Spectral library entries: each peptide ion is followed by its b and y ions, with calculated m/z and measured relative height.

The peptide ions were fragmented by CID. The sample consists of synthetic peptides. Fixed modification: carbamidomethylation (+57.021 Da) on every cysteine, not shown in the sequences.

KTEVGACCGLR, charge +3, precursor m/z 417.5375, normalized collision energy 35
173.116 1 y3²⁺
175.119 10 y1
180.100 1 b3²⁺
229.634 1 b4²⁺
230.150 2 b2
253.131 18 y4²⁺
258.145 2 b5²⁺
288.203 6 y2
293.663 24 b6²⁺
333.147 76 y5²⁺
345.224 46 y3
368.665 13 y6²⁺
373.679 83 b7²⁺
397.176 42 y7²⁺
446.710 10 y8²⁺
453.694 22 b8²⁺
458.261 20 b4
482.205 5 b9²⁺
505.255 100 y4
511.231 3 y9²⁺
515.282 24 b5
538.747 12 b10²⁺
561.755 3 y10²⁺
586.320 45 b6
665.286 27 y5
736.323 2 y6
746.350 8 b7
793.344 1 y7
892.413 1 y8
906.381 1 b8
963.402 1 b9

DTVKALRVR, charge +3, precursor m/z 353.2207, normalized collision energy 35
175.119 10 y1
215.648 2 y3²⁺
217.082 9 b2
258.145 1 b5²⁺
272.190 5 y4²⁺
274.187 8 y2
307.708 27 y5²⁺
371.756 68 y6²⁺
392.737 6 b7²⁺
421.290 100 y7²⁺
430.288 1 y3
442.272 6 b8²⁺
444.245 4 b4
471.814 8 y8²⁺
515.282 1 b5
543.373 1 y4
614.410 1 y5
628.366 1 b6
742.505 1 y6

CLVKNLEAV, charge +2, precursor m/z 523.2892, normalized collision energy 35
189.123 8 y2
251.146 1 b4²⁺
274.122 5 b2
308.168 1 b5²⁺
318.166 1 y3
337.198 1 y6²⁺
364.710 1 b6²⁺
373.190 7 b3
386.732 1 y7²⁺
429.231 14 b7²⁺
431.250 1 y4
443.274 1 y8²⁺
464.750 100 b8²⁺
501.285 7 b4
545.293 1 y5
615.328 1 b5
673.388 5 y6
728.412 4 b6
772.456 10 y7
857.455 22 b7
928.492 12 b8